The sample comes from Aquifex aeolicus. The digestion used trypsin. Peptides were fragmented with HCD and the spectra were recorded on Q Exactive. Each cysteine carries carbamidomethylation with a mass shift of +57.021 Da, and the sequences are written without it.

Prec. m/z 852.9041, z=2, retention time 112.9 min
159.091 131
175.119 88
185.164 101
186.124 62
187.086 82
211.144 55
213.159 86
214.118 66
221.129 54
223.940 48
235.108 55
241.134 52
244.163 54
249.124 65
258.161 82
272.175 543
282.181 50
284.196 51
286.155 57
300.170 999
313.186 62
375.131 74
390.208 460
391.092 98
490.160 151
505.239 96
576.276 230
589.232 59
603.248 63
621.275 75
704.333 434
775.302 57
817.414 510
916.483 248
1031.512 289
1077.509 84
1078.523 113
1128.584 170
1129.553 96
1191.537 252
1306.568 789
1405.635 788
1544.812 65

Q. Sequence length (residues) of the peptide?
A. Residue count: 15.

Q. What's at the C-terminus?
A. Arginine, written R.

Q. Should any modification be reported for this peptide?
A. No modification to report.

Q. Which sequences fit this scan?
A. IWVDCDVIQADGGTR
How sure: 99%

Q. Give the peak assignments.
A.
300.170  b2+
1306.568  y12+
1405.635  y13+
272.175  a2+
817.414  y8+
390.208  y4+
704.333  y7+
1031.512  y10+
1191.537  y11+
916.483  y9+
576.276  y6+
490.160  VDCD internal
159.091  immonium W
185.164  VI-CO internal
391.092  DCD internal
505.239  y5+
175.119  y1+
213.159  VI internal
258.161  WV-CO internal
375.131  VDC internal
313.186  IQA internal
286.155  WV internal